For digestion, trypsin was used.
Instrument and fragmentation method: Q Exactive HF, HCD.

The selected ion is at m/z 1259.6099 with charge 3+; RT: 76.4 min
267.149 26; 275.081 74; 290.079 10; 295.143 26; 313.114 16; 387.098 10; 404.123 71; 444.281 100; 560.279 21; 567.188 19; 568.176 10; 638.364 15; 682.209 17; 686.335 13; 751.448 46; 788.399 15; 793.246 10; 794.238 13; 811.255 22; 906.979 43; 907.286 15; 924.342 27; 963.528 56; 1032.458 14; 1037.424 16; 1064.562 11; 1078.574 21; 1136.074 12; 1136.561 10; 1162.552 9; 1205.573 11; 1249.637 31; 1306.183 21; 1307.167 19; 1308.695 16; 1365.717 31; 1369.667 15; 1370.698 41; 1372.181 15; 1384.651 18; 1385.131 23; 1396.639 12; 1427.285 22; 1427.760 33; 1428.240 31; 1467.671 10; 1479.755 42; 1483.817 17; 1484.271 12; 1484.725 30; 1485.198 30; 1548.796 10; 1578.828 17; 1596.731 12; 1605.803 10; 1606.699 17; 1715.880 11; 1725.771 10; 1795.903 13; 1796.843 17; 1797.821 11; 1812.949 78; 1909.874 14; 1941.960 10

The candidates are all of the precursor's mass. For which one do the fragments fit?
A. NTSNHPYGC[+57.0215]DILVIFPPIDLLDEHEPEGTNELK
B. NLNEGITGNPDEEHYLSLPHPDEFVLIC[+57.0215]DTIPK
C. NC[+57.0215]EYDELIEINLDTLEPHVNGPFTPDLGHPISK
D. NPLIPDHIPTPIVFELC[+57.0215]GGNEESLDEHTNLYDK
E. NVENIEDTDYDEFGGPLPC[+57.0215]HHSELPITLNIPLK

NC[+57.0215]EYDELIEINLDTLEPHVNGPFTPDLGHPISK, option C.

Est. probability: 99%
Fragment matches: 444.28 (y4) | 1812.95 (y17) | 275.08 (b2) | 404.12 (b3) | 963.53 (y9) | 751.45 (y7) | 906.98 (y17^2) | 1479.76 (y14) | 1370.70 (y25^2) | 1365.72 (y13) | 1249.64 (y23^2) | 924.34 (b7) | 811.26 (b6) | 1306.18 (y24^2) | 1078.57 (y20^2) | 567.19 (b4) | 682.21 (b5) | 1578.83 (y15) | 1037.42 (b8) | 1308.70 (y12) | 638.36 (y6) | 794.24 (b6-NH3) | 1795.90 (y17-NH3) | 1136.07 (y21^2) | 1064.56 (y10) | 1715.88 (y16) | 290.08 (internal-C[+57.0215]E) | 1605.80 (y29^2) | 793.25 (b6-H2O) | 1941.96 (y18) | 387.10 (b3-NH3)